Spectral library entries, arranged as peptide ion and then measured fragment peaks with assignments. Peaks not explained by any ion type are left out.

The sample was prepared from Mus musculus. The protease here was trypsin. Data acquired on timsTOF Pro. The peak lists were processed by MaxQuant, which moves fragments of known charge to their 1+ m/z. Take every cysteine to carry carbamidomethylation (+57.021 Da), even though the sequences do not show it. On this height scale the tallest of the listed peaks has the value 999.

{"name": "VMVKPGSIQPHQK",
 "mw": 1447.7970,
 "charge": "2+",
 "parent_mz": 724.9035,
 "mz": [203.1204, 231.1140, 242.1112, 341.1922, 359.2076, 509.2771, 555.3295, 716.3940, 812.4828, 837.4518, 894.4798, 923.5105, 973.5145, 1119.6250, 1218.6866, 1448.7993],
 "i": [143, 270, 311, 300, 356, 999, 204, 198, 157, 294, 495, 180, 99, 814, 245, 311],
 "ion": ["a2", "b2", "internal-PGS", "b7-H2O^2", "internal-MVK", "y4", "b5", "parent-NH3^2", "b8", "y7", "y8", "b9-NH3", "y9-H2O", "y10", "y11", "parent"]}
Match confidence: almost certain, 99%

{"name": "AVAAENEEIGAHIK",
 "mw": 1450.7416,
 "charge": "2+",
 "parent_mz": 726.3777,
 "mz": [242.1520, 373.1344, 397.2503, 468.2964, 505.7697, 525.3099, 638.3972, 690.8662, 749.4355, 767.4341, 993.5021, 1010.5199, 1139.5792, 1210.5972, 1264.6274, 1281.6353],
 "i": [394, 195, 243, 292, 535, 402, 340, 292, 394, 999, 275, 875, 214, 272, 315, 214],
 "ion": ["b3", "internal-ENE", "y3", "y4", "y9^2", "y5", "y6", "y13^2", "y7-H2O", "y7", "y9-NH3", "y9", "y10", "y11", "y12-NH3", "y12"]}
Match confidence: almost certain, 99%